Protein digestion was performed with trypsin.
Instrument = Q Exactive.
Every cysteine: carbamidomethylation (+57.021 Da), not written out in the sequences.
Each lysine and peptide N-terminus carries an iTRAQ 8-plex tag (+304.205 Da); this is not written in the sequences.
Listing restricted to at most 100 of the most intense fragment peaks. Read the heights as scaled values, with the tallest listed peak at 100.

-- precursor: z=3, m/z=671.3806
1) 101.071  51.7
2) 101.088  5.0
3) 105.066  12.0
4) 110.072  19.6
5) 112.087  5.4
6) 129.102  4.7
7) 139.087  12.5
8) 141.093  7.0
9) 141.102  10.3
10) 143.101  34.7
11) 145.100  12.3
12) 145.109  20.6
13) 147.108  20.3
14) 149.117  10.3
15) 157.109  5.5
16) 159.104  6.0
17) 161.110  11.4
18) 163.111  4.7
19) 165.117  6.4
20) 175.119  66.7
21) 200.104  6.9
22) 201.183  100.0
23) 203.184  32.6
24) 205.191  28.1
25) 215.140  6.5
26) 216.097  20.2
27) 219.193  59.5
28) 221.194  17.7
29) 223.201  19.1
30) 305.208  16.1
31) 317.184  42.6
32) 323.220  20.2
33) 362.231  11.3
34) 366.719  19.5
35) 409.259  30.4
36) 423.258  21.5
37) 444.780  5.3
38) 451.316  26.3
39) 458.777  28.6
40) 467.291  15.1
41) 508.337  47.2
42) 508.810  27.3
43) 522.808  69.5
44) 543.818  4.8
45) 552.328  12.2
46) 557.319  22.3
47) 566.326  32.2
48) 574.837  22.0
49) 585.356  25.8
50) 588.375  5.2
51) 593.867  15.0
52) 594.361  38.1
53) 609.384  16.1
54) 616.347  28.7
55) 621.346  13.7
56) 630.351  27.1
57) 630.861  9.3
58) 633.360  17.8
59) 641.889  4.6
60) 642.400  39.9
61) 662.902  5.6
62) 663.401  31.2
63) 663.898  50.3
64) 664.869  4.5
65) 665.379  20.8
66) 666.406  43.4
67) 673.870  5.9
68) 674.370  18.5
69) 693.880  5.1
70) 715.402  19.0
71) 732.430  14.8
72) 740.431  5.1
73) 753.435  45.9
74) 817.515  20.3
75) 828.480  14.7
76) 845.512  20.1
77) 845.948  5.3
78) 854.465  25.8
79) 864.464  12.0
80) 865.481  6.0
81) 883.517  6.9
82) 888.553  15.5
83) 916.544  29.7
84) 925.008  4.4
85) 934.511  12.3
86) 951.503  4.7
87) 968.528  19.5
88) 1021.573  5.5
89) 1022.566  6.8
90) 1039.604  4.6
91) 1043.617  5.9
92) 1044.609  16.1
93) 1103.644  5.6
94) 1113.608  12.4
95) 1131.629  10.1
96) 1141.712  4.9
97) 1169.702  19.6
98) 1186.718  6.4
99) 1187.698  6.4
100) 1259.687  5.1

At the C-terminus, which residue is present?
K, that is, lysine.

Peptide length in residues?
The peptide has 14 residues.

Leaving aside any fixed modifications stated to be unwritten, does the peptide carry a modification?
None.

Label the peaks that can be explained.
101.071 [immonium Q]; 112.087 [immonium R-NH3]; 216.097 [internal GTG]; 317.184 [b3^2+]; 362.231 [b1]; 366.719 [b4^2+]; 423.258 [b5^2+]; 451.316 [y1]; 458.777 [b6^2+]; 508.337 [y2]; 522.808 [b7^2+]; 557.319 [b8-H2O^2+]; 566.326 [b8^2+]; 609.384 [y3]; 621.346 [b9-H2O^2+]; 630.351 [b9^2+]; 633.360 [b3]; 664.869 [b10-H2O^2+]; 665.379 [prec-H2O^3+]; 666.406 [y4]; 673.870 [b10^2+]; 715.402 [b4-NH3]; 732.430 [b4]; 753.435 [y5]; 817.515 [a5]; 828.480 [b5-NH3]; 845.512 [b5]; 864.464 [y6-NH3]; 888.553 [a6]; 916.544 [b6]; 951.503 [y7-NH3]; 968.528 [y7]; 1044.609 [b7]; 1103.644 [a8]; 1131.629 [b8]; 1259.687 [b9]

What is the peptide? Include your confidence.
* GRDVIAQSQSGTGK: firm, 99%

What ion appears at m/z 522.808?
The peak at m/z 522.808 comes from b7^2+, that is, the first 7 residues (GRDVIAQ), charge 2+.